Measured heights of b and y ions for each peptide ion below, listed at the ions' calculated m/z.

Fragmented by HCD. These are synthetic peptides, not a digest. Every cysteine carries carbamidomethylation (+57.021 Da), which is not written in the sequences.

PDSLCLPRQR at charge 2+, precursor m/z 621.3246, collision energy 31
1. [175.119] 11 (y1)
2. [213.087] 5 (b2)
3. [300.119] 6 (b3)
4. [303.178] 4 (y2)
5. [413.203] 1 (b4)
6. [415.227] 1 (y6++)
7. [471.769] 1 (y7++)
8. [515.285] 100 (y8++)
9. [556.331] 5 (y4)
10. [572.798] 4 (y9++)
11. [686.318] 1 (b6)
12. [829.446] 3 (y6)
13. [939.472] 1 (b8)
14. [1067.530] 2 (b9)
15. [1144.589] 1 (y9)

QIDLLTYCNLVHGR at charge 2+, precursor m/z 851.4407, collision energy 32
1. [175.119] 10 (y1)
2. [232.140] 19 (y2)
3. [242.150] 14 (b2)
4. [357.177] 28 (b3)
5. [369.199] 35 (y3)
6. [468.268] 14 (y4)
7. [470.261] 16 (b4)
8. [509.748] 2 (y8++)
9. [560.272] 5 (y9++)
10. [581.352] 8 (y5)
11. [583.345] 3 (b5)
12. [616.814] 4 (y10++)
13. [673.356] 2 (y11++)
14. [684.393] 3 (b6)
15. [695.395] 9 (y6)
16. [730.869] 2 (y12++)
17. [855.425] 34 (y7)
18. [1018.489] 47 (y8)
19. [1119.536] 100 (y9)
20. [1232.620] 48 (y10)
21. [1234.614] 2 (b10)
22. [1345.704] 17 (y11)
23. [1460.731] 34 (y12)

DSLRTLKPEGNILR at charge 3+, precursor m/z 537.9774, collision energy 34
1. [175.119] 34 (y1)
2. [203.066] 3 (b2)
3. [288.203] 7 (y2)
4. [316.150] 1 (b3)
5. [399.727] 100 (y7++)
6. [401.287] 4 (y3)
7. [407.743] 2 (b7++)
8. [456.269] 6 (b8++)
9. [463.775] 7 (y8++)
10. [472.251] 5 (b4)
11. [515.330] 6 (y4)
12. [520.790] 4 (b9++)
13. [549.301] 4 (b10++)
14. [570.840] 2 (y10++)
15. [572.352] 48 (y5)
16. [573.299] 3 (b5)
17. [606.323] 3 (b11++)
18. [648.891] 3 (y11++)
19. [662.865] 2 (b12++)
20. [686.383] 19 (b6)
21. [701.394] 28 (y6)
22. [705.433] 2 (y12++)
23. [719.407] 3 (b13++)
24. [748.949] 1 (y13++)
25. [798.447] 44 (y7)
26. [814.478] 26 (b7)
27. [926.542] 1 (y8)

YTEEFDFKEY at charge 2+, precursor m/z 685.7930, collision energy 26
1. [182.081] 35 (y1)
2. [265.118] 71 (b2)
3. [311.124] 7 (y2)
4. [394.161] 15 (b3)
5. [424.695] 4 (y6++)
6. [439.219] 34 (y3)
7. [523.203] 24 (b4)
8. [530.735] 2 (b8++)
9. [553.737] 4 (y8++)
10. [586.287] 36 (y4)
11. [595.256] 19 (b9++)
12. [604.261] 10 (y9++)
13. [670.272] 9 (b5)
14. [701.314] 39 (y5)
15. [785.299] 14 (b6)
16. [848.383] 54 (y6)
17. [932.367] 9 (b7)
18. [977.425] 50 (y7)
19. [1060.462] 8 (b8)
20. [1106.468] 100 (y8)
21. [1189.505] 28 (b9)
22. [1207.515] 38 (y9)

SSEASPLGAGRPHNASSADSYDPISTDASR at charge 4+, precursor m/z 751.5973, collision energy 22
1. [175.071] 5 (b2)
2. [175.119] 1 (y1)
3. [262.151] 1 (y2)
4. [304.114] 3 (b3)
5. [318.651] 1 (y6++)
6. [333.188] 3 (y3)
7. [375.151] 4 (b4)
8. [423.719] 100 (y8++)
9. [448.215] 5 (y4)
10. [462.183] 4 (b5)
11. [481.233] 18 (y9++)
12. [549.263] 14 (y5)
13. [562.765] 1 (y10++)
14. [598.279] 1 (b19+++)
15. [606.281] 1 (y11++)
16. [624.310] 1 (b13++)
17. [627.289] 3 (b20+++)
18. [636.295] 52 (y6)
19. [663.794] 1 (y12++)
20. [664.296] 1 (y19+++)
21. [672.320] 2 (b7)
22. [681.331] 1 (b14++)
23. [681.644] 1 (b21+++)
24. [716.330] 1 (y20+++)
25. [716.850] 1 (b15++)
26. [719.986] 26 (b22+++)
27. [729.341] 1 (b8)
28. [749.379] 10 (y7)
29. [752.337] 69 (b23+++)
30. [760.366] 1 (b16++)
31. [778.023] 1 (y23+++)
32. [790.031] 2 (b24+++)
33. [800.378] 1 (b9)
34. [803.882] 1 (b17++)
35. [819.042] 3 (b25+++)
36. [839.401] 2 (b18++)
37. [846.432] 41 (y8)
38. [848.069] 1 (y25+++)
39. [877.079] 1 (y26+++)
40. [896.914] 7 (b19++)
41. [900.758] 1 (y27+++)
42. [940.430] 14 (b20++)
43. [943.757] 1 (b29+++)
44. [943.773] 1 (y28+++)
45. [961.458] 8 (y9)
46. [1021.962] 12 (b21++)
47. [1079.475] 73 (b22++)
48. [1124.522] 1 (y10)
49. [1128.002] 2 (b23++)
50. [1184.544] 1 (b24++)

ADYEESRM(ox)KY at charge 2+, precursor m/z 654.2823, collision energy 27
1. [182.081] 4 (y1)
2. [187.071] 10 (b2)
3. [310.176] 6 (y2)
4. [350.135] 15 (b3)
5. [415.197] 2 (y6++)
6. [457.212] 3 (y3)
7. [479.177] 10 (b4)
8. [479.719] 10 (y7++)
9. [561.250] 100 (y8++)
10. [563.745] 18 (b9++)
11. [608.220] 4 (b5)
12. [618.764] 25 (y9++)
13. [700.345] 21 (y5)
14. [829.387] 32 (y6)
15. [851.353] 8 (b7)
16. [958.430] 23 (y7)
17. [998.388] 10 (b8)
18. [1121.493] 8 (y8)
19. [1126.483] 3 (b9)
20. [1236.520] 1 (y9)

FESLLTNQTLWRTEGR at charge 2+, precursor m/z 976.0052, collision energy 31
1. [175.119] 33 (y1)
2. [232.140] 54 (y2)
3. [277.118] 34 (b2)
4. [364.150] 34 (b3)
5. [462.231] 18 (y4)
6. [477.234] 7 (b4)
7. [630.826] 11 (y10++)
8. [681.350] 8 (y11++)
9. [737.892] 12 (y12++)
10. [794.434] 11 (y13++)
11. [837.950] 100 (y14++)
12. [902.471] 11 (y15++)
13. [1361.692] 7 (y11)
14. [1489.780] 6 (b12)
15. [1590.828] 7 (b13)
16. [1719.870] 21 (b14)

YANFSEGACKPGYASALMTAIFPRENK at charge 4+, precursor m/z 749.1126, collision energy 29
1. [147.113] 22 (y1)
2. [235.108] 100 (b2)
3. [261.156] 21 (y2)
4. [349.151] 68 (b3)
5. [390.198] 9 (y3)
6. [395.714] 10 (y6++)
7. [452.256] 20 (y7++)
8. [487.775] 7 (y8++)
9. [496.219] 18 (b4)
10. [538.298] 14 (y9++)
11. [603.819] 11 (y10++)
12. [622.657] 19 (y17+++)
13. [643.352] 63 (y5)
14. [660.361] 17 (y11++)
15. [665.356] 10 (y18+++)
16. [718.699] 9 (y19+++)
17. [739.395] 17 (y13++)
18. [742.378] 9 (y20+++)
19. [761.385] 36 (y21+++)
20. [790.421] 69 (y6)
21. [804.400] 35 (y22+++)
22. [833.410] 68 (y23+++)
23. [856.445] 9 (y15++)
24. [882.433] 29 (y24+++)
25. [903.505] 50 (y7)
26. [920.448] 43 (y25+++)
27. [933.483] 54 (y17++)
28. [944.127] 19 (y26+++)
29. [974.542] 33 (y8)
30. [1075.589] 43 (y9)
31. [1077.545] 17 (y19++)
32. [1206.630] 21 (y10)

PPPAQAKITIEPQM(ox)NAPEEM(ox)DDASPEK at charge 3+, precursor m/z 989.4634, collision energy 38
1. [147.113] 23 (y1)
2. [195.113] 28 (b2)
3. [266.142] 13 (y5++)
4. [276.155] 12 (y2)
5. [363.203] 14 (b4)
6. [373.208] 100 (y3)
7. [460.240] 37 (y4)
8. [491.261] 25 (b5)
9. [531.277] 24 (y5)
10. [562.298] 23 (b6)
11. [622.356] 4 (b12++)
12. [646.304] 19 (y6)
13. [690.393] 36 (b7)
14. [761.331] 10 (y7)
15. [803.477] 10 (b8)
16. [904.525] 9 (b9)
17. [908.367] 5 (y8)
18. [1017.609] 10 (b10)
19. [1037.409] 4 (y9)
20. [1146.652] 17 (b11)
21. [1263.505] 20 (y11)
22. [1334.542] 7 (y12)

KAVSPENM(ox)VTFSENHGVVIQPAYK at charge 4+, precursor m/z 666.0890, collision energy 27
1. [147.113] 7 (y1)
2. [299.208] 8 (b3)
3. [310.176] 5 (y2)
4. [363.693] 8 (b7++)
5. [386.240] 9 (b4)
6. [437.210] 41 (b8++)
7. [478.266] 17 (y4)
8. [486.745] 5 (b9++)
9. [537.268] 13 (b10++)
10. [556.317] 2 (y10++)
11. [563.958] 3 (y15+++)
12. [606.325] 7 (y5)
13. [612.335] 11 (b6)
14. [613.338] 11 (y11++)
15. [648.316] 25 (b18+++)
16. [654.319] 3 (b12++)
17. [677.859] 3 (y12++)
18. [719.409] 8 (y6)
19. [721.375] 32 (y13++)
20. [726.378] 19 (b7)
21. [759.372] 8 (y20+++)
22. [794.910] 44 (y14++)
23. [821.406] 3 (y22+++)
24. [845.433] 100 (y15++)
25. [873.413] 22 (b8)
26. [894.968] 28 (y16++)
27. [922.436] 4 (b17++)
28. [968.485] 3 (y17++)
29. [972.482] 8 (b9)
30. [974.567] 6 (y9)